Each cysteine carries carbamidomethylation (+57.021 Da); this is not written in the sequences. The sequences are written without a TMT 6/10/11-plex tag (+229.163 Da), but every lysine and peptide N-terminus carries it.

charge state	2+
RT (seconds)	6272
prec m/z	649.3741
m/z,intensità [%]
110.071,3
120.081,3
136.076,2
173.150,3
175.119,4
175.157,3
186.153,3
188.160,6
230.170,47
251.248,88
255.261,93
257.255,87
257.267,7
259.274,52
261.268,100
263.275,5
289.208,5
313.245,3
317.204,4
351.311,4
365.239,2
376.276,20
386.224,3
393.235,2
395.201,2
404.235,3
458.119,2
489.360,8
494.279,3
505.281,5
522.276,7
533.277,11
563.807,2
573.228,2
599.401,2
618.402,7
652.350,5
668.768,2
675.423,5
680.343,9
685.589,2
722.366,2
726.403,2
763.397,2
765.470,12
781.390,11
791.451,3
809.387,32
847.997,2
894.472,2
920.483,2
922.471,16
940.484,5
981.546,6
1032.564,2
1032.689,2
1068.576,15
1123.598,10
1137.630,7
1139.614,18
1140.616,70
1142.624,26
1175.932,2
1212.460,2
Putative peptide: SSEFELK [firm, 98%]
Modified residues: only the fixed ones
Intensity explained: 24%
Precursor neutral mass: 1296.734 Da
Order taken from the database: none
Identified fragments: {"y1": 376.276, "y2": 489.360, "y3": 618.402, "y4": 765.470, "y6": 981.546, "b1": 317.204, "b2": 404.235, "b3": 533.277, "b4": 680.343, "b5": 809.387, "b6": 922.471, "b2-H2O": 386.224, "a1": 289.208, "a3": 505.281, "a4": 652.350, "a5": 781.390, "a6": 894.472, "Imm-F": 120.081, "intact tag": 230.170}

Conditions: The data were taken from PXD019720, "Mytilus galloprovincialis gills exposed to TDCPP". The sample analysed here came from Mytilus galloprovincialis. The proteins had been digested by trypsin. Acquisition was done on LTQ Orbitrap Elite.